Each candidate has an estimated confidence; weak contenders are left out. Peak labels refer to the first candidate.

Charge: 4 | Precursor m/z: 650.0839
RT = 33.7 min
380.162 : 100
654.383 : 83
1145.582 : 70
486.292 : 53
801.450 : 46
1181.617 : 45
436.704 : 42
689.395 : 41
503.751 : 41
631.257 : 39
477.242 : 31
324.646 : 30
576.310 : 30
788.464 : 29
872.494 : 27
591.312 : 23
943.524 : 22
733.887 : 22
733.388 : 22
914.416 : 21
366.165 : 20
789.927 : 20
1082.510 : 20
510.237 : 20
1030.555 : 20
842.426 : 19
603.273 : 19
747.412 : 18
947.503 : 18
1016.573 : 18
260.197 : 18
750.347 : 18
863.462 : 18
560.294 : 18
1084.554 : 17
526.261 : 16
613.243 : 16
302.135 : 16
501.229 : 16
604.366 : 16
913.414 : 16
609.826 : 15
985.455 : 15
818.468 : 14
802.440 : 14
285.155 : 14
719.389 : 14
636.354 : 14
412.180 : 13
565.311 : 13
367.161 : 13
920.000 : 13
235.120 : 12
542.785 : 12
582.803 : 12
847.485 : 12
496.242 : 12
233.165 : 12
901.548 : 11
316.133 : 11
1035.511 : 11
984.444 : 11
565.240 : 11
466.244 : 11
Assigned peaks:
235.120	b2
260.197	y2
285.155	internal IGN
316.133	b5^2
380.162	b6^2
436.704	b7^2
477.242	internal LPHE
501.229	b8-H2O^2
510.237	b8^2
542.785	y9^2
582.803	y10-NH3^2
591.312	y10^2
604.366	y5
613.243	b5-H2O
631.257	b5
719.389	y6
733.388	y13^2
733.887	y13^2+i
789.927	y14^2
818.468	y7
863.462	y15^2
920.000	y16^2
947.503	y8
1084.554	y9
1181.617	y10
Assignment: HPDSH[+57.0215]QLFIGNLPHEVDKSELK (prob. 40%); alternatively HPD[+57.0215]SHQLFIGNLPHEVDKSELK (prob. 15%); alternatively [+57.0215]-HPDSHQLFIGNLPHEVDKSELK (prob. 10%)
Same sequence; the site is what is uncertain.

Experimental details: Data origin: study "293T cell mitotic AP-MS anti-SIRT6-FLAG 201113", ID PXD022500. The analysed material came from Homo sapiens. Conditions of this sample: strain: HEK293T; material: cells; treatment: paclitaxel (mitotic arrest); time: mitosis; medium: DMEM with 10% fetal bovine serum; extract: anti-FLAG immunoprecipitation, in-gel digest. The peptides result from digestion with trypsin. Spectra were acquired by HCD fragmentation; the instrument was Q Exactive HF.